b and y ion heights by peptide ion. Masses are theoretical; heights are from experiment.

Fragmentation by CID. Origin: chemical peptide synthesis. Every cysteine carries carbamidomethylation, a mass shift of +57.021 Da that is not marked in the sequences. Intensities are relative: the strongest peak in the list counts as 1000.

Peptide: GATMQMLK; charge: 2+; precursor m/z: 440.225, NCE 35
129.066 91 = b2
147.113 177 = y1
230.114 90 = b3
260.152 95 = y4^2
260.197 95 = y2
325.672 11 = y5^2
361.154 44 = b4
376.196 1000 = y6^2
391.237 111 = y3
411.714 21 = y7^2
489.213 55 = b5
519.296 178 = y4
620.253 77 = b6
650.336 229 = y5
733.337 465 = b7
751.384 410 = y6

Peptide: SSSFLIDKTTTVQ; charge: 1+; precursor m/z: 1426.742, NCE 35
409.172 1 = b4
448.240 3 = y4
522.256 41 = b5
549.288 8 = y5
635.340 76 = b6
677.383 89 = y6
750.367 76 = b7
792.410 83 = y7
878.462 129 = b8
905.494 36 = y8
979.509 345 = b9
1018.578 39 = y9
1080.557 147 = b10
1165.646 27 = y10
1181.605 255 = b11
1252.678 78 = y11
1280.673 1000 = b12
1339.710 4 = y12

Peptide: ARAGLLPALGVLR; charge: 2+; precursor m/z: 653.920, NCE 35
175.119 1 = y1
228.146 112 = b2
288.203 26 = y2
299.183 26 = b3
340.216 16 = b7^2
356.204 31 = b4
363.237 8 = y7^2
387.271 16 = y3
419.779 14 = y8^2
432.277 22 = b9^2
444.293 108 = y4
460.787 72 = b10^2
469.288 67 = b5
476.321 28 = y9^2
510.322 63 = b11^2
540.350 83 = y11^2
557.377 74 = y5
582.372 269 = b6
618.401 80 = y12^2
628.414 62 = y6
679.425 21 = b7
725.467 1000 = y7
750.462 145 = b8
838.551 271 = y8
863.546 155 = b9
920.568 227 = b10
951.635 61 = y9
1008.656 192 = y10
1019.636 233 = b11
1079.693 510 = y11
1132.720 323 = b12

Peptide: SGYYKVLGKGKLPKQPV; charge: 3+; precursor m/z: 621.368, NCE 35
215.139 263 = y2
236.150 2 = y4^2
284.676 6 = y5^2
300.145 6 = b5^2
308.124 48 = b3
341.218 25 = y6^2
343.198 24 = y3
405.266 12 = y7^2
406.221 7 = b7^2
433.777 39 = y8^2
471.187 39 = b4
471.293 39 = y4
497.824 13 = y9^2
498.779 25 = b9^2
526.335 59 = y10^2
527.290 34 = b10^2
568.345 193 = y5
582.877 325 = y11^2
591.338 192 = b11^2
599.282 84 = b5
632.411 27 = y12^2
647.880 202 = b12^2
681.429 62 = y6
696.406 104 = b13^2
696.458 104 = y13^2
698.351 71 = b6
760.453 276 = b14^2
777.990 140 = y14^2
811.435 86 = b7
824.483 1000 = b15^2
859.522 53 = y15^2
866.546 58 = y8
868.456 37 = b8
873.009 99 = b16^2
888.033 6 = y16^2
994.641 3 = y9
996.551 49 = b9
1051.662 8 = y10
1053.573 15 = b10
1164.746 2 = y11
1181.668 11 = b11
1294.752 26 = b12
1391.805 1 = b13
1391.910 1 = y13
1519.900 1 = b14

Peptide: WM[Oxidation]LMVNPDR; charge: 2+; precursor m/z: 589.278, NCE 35
175.119 18 = y1
251.124 1 = y4^2
290.146 28 = y2
334.122 330 = b2
366.179 8 = y6^2
387.199 218 = y3
447.206 195 = b3
496.239 36 = y8^2
501.242 339 = y4
578.247 107 = b4
600.310 272 = y5
677.315 144 = b5
731.350 303 = y6
791.358 103 = b6
844.435 1000 = y7
888.411 7 = b7
991.470 45 = y8
1003.438 47 = b8

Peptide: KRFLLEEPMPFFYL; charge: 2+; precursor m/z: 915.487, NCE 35
285.203 7 = b2
295.165 20 = y2
432.272 6 = b3
442.234 29 = y3
507.293 10 = b8^2
545.356 31 = b4
589.302 39 = y4
621.339 30 = b10^2
658.440 78 = b5
686.355 318 = y5
694.873 59 = b11^2
768.408 553 = b12^2
787.482 218 = b6
817.395 31 = y6
849.939 1000 = b13^2
851.439 304 = y13^2
916.525 1 = b7
1013.578 24 = b8
1043.491 69 = y8
1144.618 395 = b9
1172.533 25 = y9
1241.671 21 = b10
1285.617 14 = y10
1388.740 60 = b11
1398.701 4 = y11
1535.808 29 = b12
1545.770 6 = y12
1698.871 2 = b13
1701.871 9 = y13

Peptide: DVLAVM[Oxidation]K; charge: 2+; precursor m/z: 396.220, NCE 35
147.113 24 = y1
215.103 309 = b2
289.173 24 = y5^2
294.148 40 = y2
328.187 136 = b3
338.707 15 = y6^2
399.224 1 = b4
464.254 356 = y4
498.292 21 = b5
577.338 1000 = y5
645.328 39 = b6
676.406 5 = y6